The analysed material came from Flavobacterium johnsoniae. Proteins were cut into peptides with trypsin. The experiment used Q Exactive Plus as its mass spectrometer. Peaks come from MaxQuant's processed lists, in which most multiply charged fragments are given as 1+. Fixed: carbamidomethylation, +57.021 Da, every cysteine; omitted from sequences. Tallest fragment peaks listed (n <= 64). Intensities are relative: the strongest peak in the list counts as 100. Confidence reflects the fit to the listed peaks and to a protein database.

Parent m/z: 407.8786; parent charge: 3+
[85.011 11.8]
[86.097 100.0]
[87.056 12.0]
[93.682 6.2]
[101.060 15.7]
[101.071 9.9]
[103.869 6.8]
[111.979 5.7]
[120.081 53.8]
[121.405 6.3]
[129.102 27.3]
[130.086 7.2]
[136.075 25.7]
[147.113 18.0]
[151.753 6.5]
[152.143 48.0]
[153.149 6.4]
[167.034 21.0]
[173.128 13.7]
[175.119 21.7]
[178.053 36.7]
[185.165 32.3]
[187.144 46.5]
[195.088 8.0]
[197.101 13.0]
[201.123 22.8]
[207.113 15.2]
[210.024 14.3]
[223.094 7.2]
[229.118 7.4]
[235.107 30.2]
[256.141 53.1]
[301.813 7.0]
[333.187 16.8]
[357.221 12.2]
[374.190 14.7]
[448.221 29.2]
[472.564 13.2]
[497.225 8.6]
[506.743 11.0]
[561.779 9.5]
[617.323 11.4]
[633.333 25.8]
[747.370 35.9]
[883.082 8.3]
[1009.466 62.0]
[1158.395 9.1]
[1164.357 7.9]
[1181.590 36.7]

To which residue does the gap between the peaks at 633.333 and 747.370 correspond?
The separation is 114.037, consistent with asparagine (N) at residue mass 114.043.

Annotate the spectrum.
175.119 y1+
333.187 y3+
633.333 y6+
747.370 y7+
374.190 y7++
1009.466 y9+
561.779 y10++
185.165 a2+
86.097 immonium L/I
87.056 immonium N
120.081 immonium F

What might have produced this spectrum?
VLDFNGKDTGR
Assignment confidence: 0.99
Other contenders: none

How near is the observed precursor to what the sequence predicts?
Theoretical m/z = 407.8789, thus error = -0.8 ppm.

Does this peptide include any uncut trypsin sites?
Yes; the enzyme missed 1, after K7.

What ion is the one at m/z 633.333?
At m/z 633.333 the ion is y6+, which denotes the last 6 residues (GKDTGR), charge 1+.